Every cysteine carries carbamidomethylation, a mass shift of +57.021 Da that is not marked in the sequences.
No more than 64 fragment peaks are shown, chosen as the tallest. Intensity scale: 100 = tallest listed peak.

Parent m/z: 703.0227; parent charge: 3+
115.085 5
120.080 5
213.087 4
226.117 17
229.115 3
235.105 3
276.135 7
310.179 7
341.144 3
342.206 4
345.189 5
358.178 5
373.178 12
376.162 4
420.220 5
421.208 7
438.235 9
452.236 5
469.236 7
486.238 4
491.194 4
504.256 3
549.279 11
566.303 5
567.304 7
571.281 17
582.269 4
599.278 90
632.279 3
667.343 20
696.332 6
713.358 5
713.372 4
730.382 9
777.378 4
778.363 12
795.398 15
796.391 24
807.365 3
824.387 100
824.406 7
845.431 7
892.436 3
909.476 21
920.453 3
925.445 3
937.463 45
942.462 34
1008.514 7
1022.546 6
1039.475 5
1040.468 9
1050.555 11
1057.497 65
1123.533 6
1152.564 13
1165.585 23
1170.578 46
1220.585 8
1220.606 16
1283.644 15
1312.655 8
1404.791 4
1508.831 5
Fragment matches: 310.179 (y2 +YK), 438.235 (y3 +Q), 566.303 (y4 +Q), 667.343 (y5 +T), 795.398 (y6 +Q), 942.462 (y7 +F), 1057.497 (y8 +D), 1170.578 (y9 +L), 1283.644 (y10 +I), 373.178 (b3 +RSE), 599.278 (b5 +PE), 696.332 (b6 +P), 824.387 (b7 +Q), 937.463 (b8 +I), 469.236 (b8²⁺), 1050.555 (b9 +L), 1165.585 (b10 +D), 1312.655 (b11 +F), 421.208 (y3-NH3), 777.378 (y6-H2O), 778.363 (y6-NH3), 925.445 (y7-NH3), 1039.475 (y8-H2O), 1040.468 (y8-NH3), 1152.564 (y9-H2O), 807.365 (b7-NH3), 920.453 (b8-NH3), 345.189 (a3), 571.281 (a5), 796.391 (a7), 909.476 (a8), 226.117 (int(PQ)), 276.135 (int(FQ)), 120.080 (imm(F))
Likeliest peptide: RSEPEPQILDFQTQQYK, 99%
Modifications: none
Monoisotopic mass: 2106.0382 Da
Mass error: +3.8 ppm
Share of listed intensity explained: 80%
Bonds covered: 12 of 16

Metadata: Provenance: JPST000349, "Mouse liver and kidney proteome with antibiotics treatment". Organism of origin: Mus musculus. Proteolysis: trypsin. MS instrument: TripleTOF 5600.